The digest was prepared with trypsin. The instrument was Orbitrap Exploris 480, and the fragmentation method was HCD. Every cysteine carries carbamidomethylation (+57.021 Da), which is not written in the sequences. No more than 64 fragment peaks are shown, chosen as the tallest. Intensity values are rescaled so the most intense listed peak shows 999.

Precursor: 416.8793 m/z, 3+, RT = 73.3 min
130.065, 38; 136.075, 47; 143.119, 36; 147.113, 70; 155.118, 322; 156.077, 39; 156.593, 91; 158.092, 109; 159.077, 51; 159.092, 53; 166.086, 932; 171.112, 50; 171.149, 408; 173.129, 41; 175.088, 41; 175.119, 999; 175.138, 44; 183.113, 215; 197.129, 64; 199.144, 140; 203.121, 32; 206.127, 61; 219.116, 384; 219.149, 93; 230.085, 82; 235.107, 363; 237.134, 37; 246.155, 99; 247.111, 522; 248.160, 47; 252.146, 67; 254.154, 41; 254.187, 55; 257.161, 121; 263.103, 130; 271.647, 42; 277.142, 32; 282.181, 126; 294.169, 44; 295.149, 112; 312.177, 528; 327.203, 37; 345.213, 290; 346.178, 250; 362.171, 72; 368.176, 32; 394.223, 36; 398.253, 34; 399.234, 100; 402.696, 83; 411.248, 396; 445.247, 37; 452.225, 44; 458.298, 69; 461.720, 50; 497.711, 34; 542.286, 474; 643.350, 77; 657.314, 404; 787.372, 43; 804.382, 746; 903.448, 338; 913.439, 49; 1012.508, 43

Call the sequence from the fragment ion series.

Since the precursor at m/z 416.8793 has charge 3+, its neutral mass is 1247.616 Da.

Reading from the C-terminal end, the y series starts at water plus a proton (19.018):
y1 175.119: +156.101 = R
y2 312.177: +137.058 = H
y3 411.248: +99.071 = V
y4 542.286: +131.038 = M
y5 657.314: +115.028 = D
y6 804.382: +147.068 = F
y7 903.448: +99.066 = V
The last y ion falls 345.18 short of MH+, which corresponds to a gap (residues unknown)

Start at 1.007 (a proton) and follow the b series from the N-terminus:
b2 247.111: +246.104 = a gap consistent with M(+15.99) + V
b3 346.178: +99.067 = V
b4 445.247: +99.069 = V

These singly charged ions give only part of the sequence: [246.104 Da]VVFDMVHR.

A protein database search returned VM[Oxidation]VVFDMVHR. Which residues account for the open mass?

VM[Oxidation] weighs 246.104, for the gap of 246.104.
Its calculated mass is 1247.615 Da, and the precursor gives 1247.616.

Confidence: 0.99
Annotation:
m/z 156.593: y2²⁺
m/z 158.092: y1-NH3
m/z 171.149: VV-CO internal
m/z 175.119: y1
m/z 183.113: b2-CH4SO
m/z 199.144: VV internal
m/z 206.127: y3²⁺
m/z 219.116: a2
m/z 235.107: FD-CO internal
m/z 237.134: VH internal
m/z 247.111: b2
m/z 263.103: FD internal
m/z 271.647: y4²⁺
m/z 282.181: b3-CH4SO
m/z 294.169: y2-H2O
m/z 295.149: y2-NH3
m/z 312.177: y2
m/z 346.178: b3
m/z 362.171: VFD internal
m/z 368.176: MVH internal
m/z 394.223: y3-NH3
m/z 402.696: y6²⁺
m/z 411.248: y3
m/z 445.247: b4
m/z 452.225: y7²⁺
m/z 542.286: y4
m/z 657.314: y5
m/z 804.382: y6
m/z 903.448: y7